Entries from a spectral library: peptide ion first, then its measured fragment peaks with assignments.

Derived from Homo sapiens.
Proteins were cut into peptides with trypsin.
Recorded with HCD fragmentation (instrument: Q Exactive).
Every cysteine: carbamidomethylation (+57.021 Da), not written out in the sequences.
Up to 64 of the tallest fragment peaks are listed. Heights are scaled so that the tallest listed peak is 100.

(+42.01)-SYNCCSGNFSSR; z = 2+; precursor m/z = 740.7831
119.049	2	?
132.077	10	?
133.043	12	C(cam) immonium
136.076	100	Y immonium
158.092	3	y1-NH3
175.119	14	y1
178.065	6	?
210.025	12	?
212.020	2	?
230.060	2	?
233.091	5	?
247.108	5	?
250.118	3	YN-CO internal
261.087	5	?
262.151	23	y2
275.079	7	NC internal
275.103	26	b2-H2O
278.113	41	YN internal
287.080	3	?
293.113	6	b2
295.140	3	?
299.058	3	?
321.068	5	CC internal
347.134	10	?
349.183	46	y3
362.134	4	?
389.145	6	b3-H2O
393.123	2	?
399.128	5	?
406.172	5	SGNF internal
407.155	16	b3
421.117	3	?
424.182	9	?
438.144	13	YNC internal
458.167	3	?
476.177	8	?
490.140	2	?
496.251	25	y4
528.704	2	y9-H2O++
529.197	3	y9-NH3++
537.709	6	y9++
545.202	2	?
549.177	4	b4-H2O
567.186	18	b4
610.294	13	y5
650.293	6	y6-NH3
667.315	43	y6
720.008	2	?
736.338	4	y7-H2O
737.324	8	y7-NH3
754.346	75	y7
805.363	4	?
830.385	3	?
860.891	2	?
896.377	4	?
897.352	7	y8-NH3
914.378	70	y8
1057.385	5	y9-NH3
1074.409	41	y9
1084.390	2	?
1154.391	2	?
1171.425	12	y10-NH3
1188.451	14	y10
1199.412	3	?
Match probability: 99%

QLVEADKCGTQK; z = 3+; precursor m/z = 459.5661
101.071	17	a1
102.055	11	E immonium
110.071	12	?
129.066	10	?
129.102	96	y1-H2O
130.086	25	y1-NH3
133.043	11	C(cam) immonium
141.066	10	?
147.113	32	y1
149.045	40	?
167.055	71	?
185.166	9	?
196.144	37	?
197.128	53	?
201.123	23	?
214.155	26	a2
221.084	27	?
224.139	31	b2-H2O
225.043	86	?
225.123	9	b2-NH3
226.118	15	?
227.021	11	?
229.118	25	?
239.094	100	?
240.133	10	?
244.128	9	?
257.160	9	y2-H2O
258.144	12	y2-NH3
281.049	8	?
285.009	7	?
295.103	36	?
296.196	9	?
299.061	78	?
313.112	13	?
323.208	13	b3-H2O
324.188	10	b3-NH3
361.186	16	y6++
369.122	23	?
418.700	16	y7++
433.241	18	y4
447.889	8	?
452.251	20	b4-H2O
453.561	39	precursor-H2O+++
454.221	63	y8++
501.221	8	?
508.739	19	?
509.735	52	y9-H2O++
517.744	16	?
518.740	42	y9++
523.288	11	b5-H2O
568.274	29	y10++
576.246	9	y5-NH3
593.270	49	y5
632.269	15	?
638.315	28	b6-H2O
641.276	14	?
695.330	8	?
721.365	13	y6
796.377	17	?
836.398	13	y7
897.421	23	?
907.425	18	y8
1034.489	8	?
1036.472	8	y9
Match probability: 99%

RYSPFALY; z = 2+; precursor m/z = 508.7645
72.081	7	?
74.061	1	?
80.259	1	?
80.264	2	?
84.045	3	?
84.081	5	?
86.097	100	L/I immonium
101.071	1	?
102.055	2	?
110.071	2	?
119.049	1	?
120.081	5	F immonium
123.044	1	?
129.102	6	?
136.076	27	Y immonium
142.123	1	?
147.044	1	?
152.107	1	?
157.133	4	AL-CO internal
165.054	21	?
169.133	2	?
175.118	2	?
178.053	2	?
182.081	41	y1
185.128	3	AL internal
187.144	6	?
197.128	3	?
201.123	1	?
204.134	2	?
210.025	3	?
215.138	4	?
238.634	6	?
252.631	4	b4++
295.165	10	y2
319.161	2	?
326.167	1	b5++
361.685	2	b6++
407.202	2	b3
418.230	2	b7++
504.259	1	b4
531.316	1	?
602.354	2	?
623.329	4	a5
629.305	1	?
651.324	19	b5
677.340	1	?
689.382	4	?
694.367	20	a6
705.340	1	b6-NH3
722.361	51	b6
802.463	3	?
807.450	16	a7
835.445	12	b7
Match probability: 95%

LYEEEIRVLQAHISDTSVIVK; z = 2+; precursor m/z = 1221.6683
246.181	14	y2
359.264	28	y3
458.333	13	y4
472.204	6	?
545.366	12	y5
585.289	6	?
603.295	6	?
646.412	46	y6
727.392	15	?
741.390	30	b12++
761.436	7	y7
797.931	28	b13++
841.450	12	b14++
848.471	34	y8
853.445	5	?
890.029	11	y16++
898.960	32	b15++
927.484	7	?
933.465	11	b7
935.483	5	?
940.480	13	b16-H2O++
949.485	21	b16++
954.559	5	?
961.557	15	y9
961.988	8	?
962.521	8	?
970.990	6	?
974.992	26	?
979.001	6	?
983.997	61	b17-H2O++
993.001	41	b17++
1019.066	9	y18++
1019.552	16	?
1024.532	7	?
1028.541	23	?
1032.536	10	b8
1033.532	100	b18-H2O++
1042.537	62	b18++
1085.078	12	?
1090.078	9	b19-H2O++
1098.615	16	y10
1099.078	91	b19++
1134.608	5	?
1139.620	5	?
1140.103	7	b20-NH3++
1145.620	26	b9
1148.613	47	b20++
1151.605	6	?
1157.623	5	?
1169.650	12	y11
1212.669	22	precursor-H2O++
1213.161	36	precursor-NH3++
1223.637	45	?
1273.679	32	b10
1297.705	6	y12
1316.719	6	a11
1344.712	45	b11
1481.776	28	b12
1566.862	12	a13
1594.860	30	b13
1796.917	39	b15
2056.075	6	a18
2084.079	12	b18
2086.041	6	?
Match probability: 99%

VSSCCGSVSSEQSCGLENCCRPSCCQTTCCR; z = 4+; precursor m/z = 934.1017
286.103	13	?
305.091	8	CGS internal
313.076	7	?
321.068	22	CC internal
338.097	7	?
366.018	7	?
377.148	14	?
432.171	13	SSEQ internal
495.182	8	y3
596.230	17	y4
615.786	7	?
635.002	8	?
651.220	12	b6
653.013	13	?
665.244	15	y10++
679.272	7	y5-H2O
697.273	28	y5
702.231	7	?
709.829	15	?
720.241	28	b7-H2O
738.258	20	b7
743.288	14	y11++
801.302	19	?
819.310	24	b8-H2O
823.305	17	y12++
823.808	25	y12++ 13C
825.315	16	?
837.328	29	b8
859.320	7	?
880.362	14	?
903.325	38	y13++
906.344	16	b9-H2O
924.352	16	b9
930.343	13	?
930.530	16	?
951.827	7	y14-NH3++
952.332	15	y14-NH3++ 13C
960.344	76	y14++
975.366	7	?
976.370	8	?
985.367	15	y7
1015.863	14	y15-H2O++
1016.361	30	y15-NH3++
1024.869	100	y15++
1030.352	7	?
1062.390	7	?
1062.885	14	?
1081.417	25	y16++
1100.907	13	y17-H2O++
1109.920	95	y17++
1120.427	14	?
1122.419	13	b11-H2O
1127.427	8	?
1181.427	14	y18-NH3++
1181.922	26	y18-NH3++ 13C
1189.939	53	y18++
1224.952	15	y19-NH3++
1233.457	73	y19++
1288.967	22	y20-NH3++
1290.460	7	?
1297.478	13	y20++
1297.988	23	y20++ 13C
1329.485	17	y10
1450.033	8	?
Match probability: 99%

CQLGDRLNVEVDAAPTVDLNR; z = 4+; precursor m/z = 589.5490
171.113	19	LG internal
175.119	16	y1
178.064	21	?
181.061	7	?
181.097	12	PT-H2O internal
183.113	7	TV-H2O internal
187.144	7	?
198.087	5	?
199.108	15	PT internal
201.123	7	TV internal
211.107	6	VE-H2O internal
214.118	5	NV internal
215.103	12	VD internal
229.118	10	VE internal
272.070	9	b2-NH3
272.134	6	y2-NH3
286.139	6	LGD internal
289.096	43	b2
289.162	6	y2
326.135	11	EVD-H2O internal
344.144	7	EVD internal
402.181	15	b3
402.245	44	y3
407.724	71	y7++
413.203	6	b7-H2O++
479.231	15	b8++
514.769	9	?
517.273	57	y4
520.253	8	b9-NH3++
528.766	21	b9++
556.287	8	?
579.292	7	?
584.281	7	b10-H2O++
584.776	14	b10-NH3++
593.287	44	b10++
616.341	64	y5
634.307	5	b11-NH3++
642.821	10	b11++
655.355	5	?
691.330	13	b12-H2O++
691.824	16	b12-NH3++
695.313	8	?
699.378	5	y6-H2O
700.332	38	b12++
717.388	72	y6
727.370	39	?
735.854	6	b13++
768.443	6	?
784.392	12	?
796.430	54	y7-H2O
814.440	100	y7
843.412	8	b7
897.476	15	?
940.426	6	b8-NH3
941.457	5	?
957.455	18	b8
962.487	6	?
998.490	25	?
1028.526	7	a9
1056.526	21	b9
1069.521	7	?
1111.573	26	?
1182.611	6	?
1185.568	20	b10
Match probability: 99%